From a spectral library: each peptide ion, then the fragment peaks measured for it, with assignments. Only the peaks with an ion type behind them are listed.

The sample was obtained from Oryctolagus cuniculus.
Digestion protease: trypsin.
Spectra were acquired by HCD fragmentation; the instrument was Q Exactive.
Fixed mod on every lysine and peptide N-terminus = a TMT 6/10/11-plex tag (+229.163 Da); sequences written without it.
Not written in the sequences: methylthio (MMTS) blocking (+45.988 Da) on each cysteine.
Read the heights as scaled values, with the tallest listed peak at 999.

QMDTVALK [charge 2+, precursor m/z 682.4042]
BEGIN PEAKS
230.170 [999] intact tag
330.233 [296] y4^2+
358.228 [537] b1
376.275 [451] y1
461.272 [62] a2
489.269 [70] b2
489.360 [201] y2
560.396 [415] y3
604.296 [375] b3
659.464 [95] y4
673.896 [64] precursor-17^2+
705.343 [217] b4
760.516 [214] y5
804.412 [238] b5
875.447 [197] b6
988.528 [166] b7
END PEAKS
Est. probability: 99%

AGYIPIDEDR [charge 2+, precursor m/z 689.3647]
BEGIN PEAKS
112.087 [163] immonium R-17
136.076 [72] immonium Y
158.092 [150] y1-17
175.119 [999] y1
183.149 [143] internal IP-28
211.144 [137] internal IP
230.170 [566] intact tag
245.076 [70] internal DE
273.119 [114] y2-17
273.212 [138] a1
290.145 [475] y2
301.207 [167] b1
326.171 [217] internal PID
358.229 [280] b2
419.188 [714] y3
493.296 [365] a3
517.188 [69] y4-17
521.291 [925] b3
534.215 [67] y4
570.241 [78] internal PIDED
606.379 [189] a4
634.375 [478] b4
744.352 [304] y6
1077.525 [79] y9
END PEAKS
Est. probability: 99%

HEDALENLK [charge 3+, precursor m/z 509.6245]
BEGIN PEAKS
102.055 [281] immonium E
110.072 [43] immonium H
184.118 [51] b1^2+
215.139 [36] internal LE-28
226.082 [44] internal EN-18
227.066 [25] internal ED-18
230.170 [397] intact tag
243.134 [23] internal LE
244.093 [20] internal EN
245.076 [16] internal ED
248.639 [106] b2^2+
297.147 [46] b3-18^2+
306.152 [999] b3^2+
332.666 [20] b4-18^2+
339.234 [48] a1
341.671 [348] b4^2+
367.229 [234] b1
376.275 [771] y1
489.359 [226] y2
496.271 [79] b2
586.375 [89] y3-17
603.402 [233] y3
611.298 [686] b3
654.339 [72] a4
682.335 [508] b4
714.434 [49] y4-18
715.417 [87] y4-17
732.445 [119] y4
767.425 [53] a5
795.418 [98] b5
924.462 [46] b6
1038.507 [22] b7
END PEAKS
Est. probability: 99%

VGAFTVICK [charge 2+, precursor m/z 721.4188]
BEGIN PEAKS
120.081 [26] immonium F
201.123 [34] internal TV
230.170 [999] intact tag
301.243 [239] a1
329.238 [227] b1
376.275 [144] y1
377.181 [34] internal GAFT
386.260 [148] b2
429.302 [85] a3
457.297 [258] b3
525.272 [181] y2
576.369 [36] a4
604.365 [106] b4
638.356 [139] y3
677.417 [62] a5
687.404 [36] b5-18
705.413 [209] b5
737.426 [105] y4
776.486 [84] a6
786.470 [35] b6-18
804.481 [134] b6
838.472 [70] y5
917.561 [66] b7
985.537 [61] y6
1066.565 [32] b8
1113.597 [68] y8
1114.598 [70] y8 M+1
END PEAKS
Est. probability: 99%

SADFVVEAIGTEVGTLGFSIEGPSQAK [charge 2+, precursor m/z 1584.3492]
BEGIN PEAKS
230.170 [551] intact tag
317.201 [190] b1
376.276 [454] y1
447.311 [232] y2
503.265 [999] b3
622.341 [94] a4
650.335 [515] b4
721.408 [187] a5
749.398 [491] b5
759.455 [203] y5
816.475 [653] y6
820.475 [89] a6
848.471 [455] b6
927.502 [124] y7-18
945.518 [290] y7
949.521 [139] a7
977.510 [473] b7
1048.550 [500] b8
1161.629 [273] b9
1218.649 [150] b10
1349.721 [166] y11
END PEAKS
Est. probability: 99%